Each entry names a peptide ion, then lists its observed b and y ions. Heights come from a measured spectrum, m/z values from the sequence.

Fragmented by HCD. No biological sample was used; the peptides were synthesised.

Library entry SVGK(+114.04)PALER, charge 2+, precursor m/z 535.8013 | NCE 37
175.119/90 = y1
187.108/80 = b2
244.129/10 = b3
293.171/30 = y5++
304.162/20 = y2
414.240/10 = y6++
417.246/20 = y3
486.267/20 = b4
488.283/40 = y4
585.336/1000 = y5
827.473/40 = y6
884.495/310 = y7

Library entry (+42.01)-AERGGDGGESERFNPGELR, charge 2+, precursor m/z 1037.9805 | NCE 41
175.119/280 = y1
243.098/50 = b2
288.203/280 = y2
399.199/170 = b3
456.220/30 = b4
474.267/20 = y4
513.242/80 = b5
571.320/270 = y5
602.807/20 = y10++
622.269/30 = b12++
628.269/1000 = b6
685.363/60 = y6
724.350/140 = y13++
742.311/30 = b8
832.431/120 = y7
871.354/60 = b9
894.383/30 = b17++
950.925/50 = b18++
988.532/20 = y8
1087.429/40 = b11
1447.692/40 = y13

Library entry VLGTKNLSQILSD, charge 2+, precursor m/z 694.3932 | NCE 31
134.045/70 = y1
213.160/450 = b2
221.077/850 = y2
270.181/160 = b3
334.161/330 = y3
363.729/10 = b7++
371.229/50 = b4
407.245/50 = b8++
447.245/50 = y4
471.274/490 = b9++
499.324/30 = b5
527.816/240 = b10++
584.358/30 = b11++
613.367/50 = b6
627.874/60 = b12++
662.336/20 = y6
726.451/160 = b7
813.483/120 = b8
889.463/10 = y8
941.541/1000 = b9
1017.557/30 = y9
1054.625/570 = b10
1167.710/90 = b11
1175.627/120 = y11
1288.711/20 = y12

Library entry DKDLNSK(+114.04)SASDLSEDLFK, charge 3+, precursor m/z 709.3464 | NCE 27
147.113/140 = y1
204.136/10 = y3++
244.129/160 = b2
294.181/200 = y2
359.156/190 = b3
407.265/140 = y3
426.229/50 = y7++
458.230/70 = b7++
472.240/270 = b4
483.743/20 = y8++
501.746/80 = b8++
522.292/150 = y4
527.259/40 = y9++
537.265/160 = b9++
562.777/50 = y10++
580.781/140 = b10++
586.283/210 = b5
606.293/40 = y11++
638.294/280 = b11++
651.335/210 = y5
673.315/170 = b6
694.836/130 = b12++
727.362/120 = y12++
738.367/950 = y6
770.878/180 = y13++
802.874/30 = b14++
827.900/140 = y14++
851.451/490 = y7
860.387/80 = b15++
884.442/70 = y15++
915.453/120 = b7
916.929/30 = b16++
941.955/190 = y16++
966.478/550 = y8
990.463/30 = b17++
1002.485/60 = b8
1053.510/1000 = y9
1073.522/60 = b9
1124.547/350 = y10
1160.554/30 = b10
1211.579/460 = y11
1275.581/50 = b11
1388.665/20 = b12